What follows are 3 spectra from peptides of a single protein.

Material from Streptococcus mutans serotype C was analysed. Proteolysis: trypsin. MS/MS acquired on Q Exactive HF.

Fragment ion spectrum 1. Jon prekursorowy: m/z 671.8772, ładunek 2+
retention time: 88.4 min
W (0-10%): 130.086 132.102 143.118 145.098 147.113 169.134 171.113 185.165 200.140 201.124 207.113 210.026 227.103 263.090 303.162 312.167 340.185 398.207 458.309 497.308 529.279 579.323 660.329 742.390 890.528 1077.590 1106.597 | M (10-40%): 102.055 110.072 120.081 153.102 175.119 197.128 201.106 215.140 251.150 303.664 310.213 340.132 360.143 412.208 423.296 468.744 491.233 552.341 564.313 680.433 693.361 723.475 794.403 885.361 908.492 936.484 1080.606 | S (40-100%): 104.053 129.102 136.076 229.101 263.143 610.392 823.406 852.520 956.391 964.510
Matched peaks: 132.102 y1 | 263.143 y2 | 491.233 y4 | 497.308 b5 | 610.392 b6 | 723.475 b7 | 852.520 b8 | 1080.606 b10 | 145.098 a2 | 310.213 internal-PVI | 340.185 internal-LEP | 360.143 internal-PMM | 423.296 internal-PVIL | 552.341 internal-PVILE | 102.055 Imm-E | 104.053 Imm-M
Ranking:
1. TAKPVILEPMML (very strong)

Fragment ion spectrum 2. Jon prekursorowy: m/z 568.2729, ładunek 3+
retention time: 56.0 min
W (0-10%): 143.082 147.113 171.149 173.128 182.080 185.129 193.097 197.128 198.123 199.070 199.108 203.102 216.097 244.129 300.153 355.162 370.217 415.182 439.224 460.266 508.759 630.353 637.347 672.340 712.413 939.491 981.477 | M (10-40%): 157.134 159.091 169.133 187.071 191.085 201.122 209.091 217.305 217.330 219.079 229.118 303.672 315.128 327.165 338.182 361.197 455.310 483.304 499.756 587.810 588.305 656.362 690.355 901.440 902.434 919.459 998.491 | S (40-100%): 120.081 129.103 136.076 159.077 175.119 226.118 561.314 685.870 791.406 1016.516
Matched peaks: 175.119 y1 | 361.197 y2 | 460.266 y3 | 561.314 y4 | 690.355 y5 | 791.406 y6 | 919.459 y7 | 1016.516 y8 | 508.759 y8++ | 187.071 b2 | 315.128 b3 | 672.340 y5-H2O | 902.434 y7-NH3 | 499.756 y8-H2O++ | 159.077 a2 | 226.118 internal-SGV-H2O | 244.129 internal-SGV | 327.165 internal-PQT | 355.162 internal-EPQ | 159.091 Imm-W
Ranking:
1. DAQSGVEPQTETVWR (very strong)

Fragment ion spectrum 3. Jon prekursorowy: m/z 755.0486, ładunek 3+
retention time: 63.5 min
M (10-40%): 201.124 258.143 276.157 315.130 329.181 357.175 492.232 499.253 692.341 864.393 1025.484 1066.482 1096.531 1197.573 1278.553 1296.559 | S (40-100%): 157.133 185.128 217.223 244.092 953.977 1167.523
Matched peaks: 276.157 y2 | 492.232 y4 | 692.341 y6 | 864.393 y8 | 1066.482 y10 | 1167.523 y11 | 1296.559 y12 | 953.977 y19++ | 1096.531 y22++ | 244.092 b3 | 357.175 b4 | 499.253 b6 | 258.143 y2-H2O | 1278.553 y12-H2O | 329.181 a4 | 157.133 internal-IA-CO | 185.128 internal-IA | 201.124 internal-SL
Ranking:
1. AGDIAAAVGLKETTTGDSLTDEK (very strong)

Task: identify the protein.
Elongation factor G (fusA, Q8DVV4).

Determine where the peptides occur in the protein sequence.
DAQSGVEPQTETVWR (107-121), AGDIAAAVGLKETTTGDSLTDEK (370-392), TAKPVILEPMML (594-605).

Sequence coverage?
7% coverage, from 50 of 693 residues.